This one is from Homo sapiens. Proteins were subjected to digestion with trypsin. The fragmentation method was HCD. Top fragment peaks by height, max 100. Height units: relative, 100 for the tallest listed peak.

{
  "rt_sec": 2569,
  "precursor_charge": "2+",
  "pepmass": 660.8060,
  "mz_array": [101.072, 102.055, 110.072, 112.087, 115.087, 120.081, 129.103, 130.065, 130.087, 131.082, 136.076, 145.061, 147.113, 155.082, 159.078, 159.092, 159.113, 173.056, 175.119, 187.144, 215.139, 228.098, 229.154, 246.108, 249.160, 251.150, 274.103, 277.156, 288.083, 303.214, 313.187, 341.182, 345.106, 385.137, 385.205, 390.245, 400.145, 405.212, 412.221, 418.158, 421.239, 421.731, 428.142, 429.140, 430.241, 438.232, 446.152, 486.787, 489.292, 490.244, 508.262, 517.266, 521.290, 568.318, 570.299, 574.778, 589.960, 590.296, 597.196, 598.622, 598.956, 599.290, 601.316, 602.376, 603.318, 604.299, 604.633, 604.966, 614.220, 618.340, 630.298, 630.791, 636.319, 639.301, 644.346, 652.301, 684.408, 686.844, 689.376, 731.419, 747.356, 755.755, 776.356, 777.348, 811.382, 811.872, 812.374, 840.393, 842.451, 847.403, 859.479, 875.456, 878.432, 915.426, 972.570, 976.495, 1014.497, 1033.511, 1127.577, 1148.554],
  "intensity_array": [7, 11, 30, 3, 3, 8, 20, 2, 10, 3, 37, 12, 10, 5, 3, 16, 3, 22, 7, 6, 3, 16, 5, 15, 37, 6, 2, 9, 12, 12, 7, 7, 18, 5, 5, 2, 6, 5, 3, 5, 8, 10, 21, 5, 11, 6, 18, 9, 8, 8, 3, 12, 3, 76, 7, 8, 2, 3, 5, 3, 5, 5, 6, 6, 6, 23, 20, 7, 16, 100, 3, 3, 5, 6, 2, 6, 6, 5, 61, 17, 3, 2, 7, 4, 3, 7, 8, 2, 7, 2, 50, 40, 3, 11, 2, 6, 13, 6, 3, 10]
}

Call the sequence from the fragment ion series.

Precursor m/z 660.8060, charge 2+, neutral mass 1319.597 Da.

The y ions, taken from the C-terminus, build up from water plus a proton (19.018):
y1 147.113: +128.095 = K
y3 390.245: +243.132 = tentatively D + K, or R + S, order unknown
y4 521.290: +131.045 = M
y5 618.340: +97.050 = P
y6 689.376: +71.036 = A
y7 875.456: +186.080 = W
y8 976.495: +101.039 = T
y10 1148.554: +172.059 = tentatively D + G, order unknown
Delta (MH+ - last y): 172.05 = tentatively D + G, order unknown

For the b series, read from the N-terminus and start from a proton (1.007):
b? 173.056: +172.049 = tentatively D + G, order unknown
b? 288.083: +115.027 = D
b? 345.106: +57.023 = G
b? 446.152: +101.046 = T

From these steps alone: [172.049 Da]DGTWAPM[243.132 Da]K.

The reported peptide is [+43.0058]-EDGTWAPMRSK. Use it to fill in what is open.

- [+43.0058]-E: calculated 172.048, observed 172.049
- RS: calculated 243.133, observed 243.132
Total: 1319.593 Da calculated, 1319.597 Da from the precursor.

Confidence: 0.98
Fragment ions: 147.113 (y1+), 390.245 (y3+), 521.290 (y4+), 618.340 (y5+), 689.376 (y6+), 875.456 (y7+), 438.232 (y7++), 976.495 (y8+), 517.266 (y9++), 1148.554 (y10+), 574.778 (y10++), 173.056 (b1+), 288.083 (b2+), 345.106 (b3+), 446.152 (b4+), 129.103 (y1-H2O+), 130.087 (y1-NH3+), 601.316 (y5-NH3+), 508.262 (y9-H2O++), 428.142 (b4-H2O+), 614.220 (b5-H2O+), 145.061 (a1+), 418.158 (a4+), 274.103 (int(DGT)), 102.055 (imm E), 112.087 (imm R-NH3), 159.092 (imm W)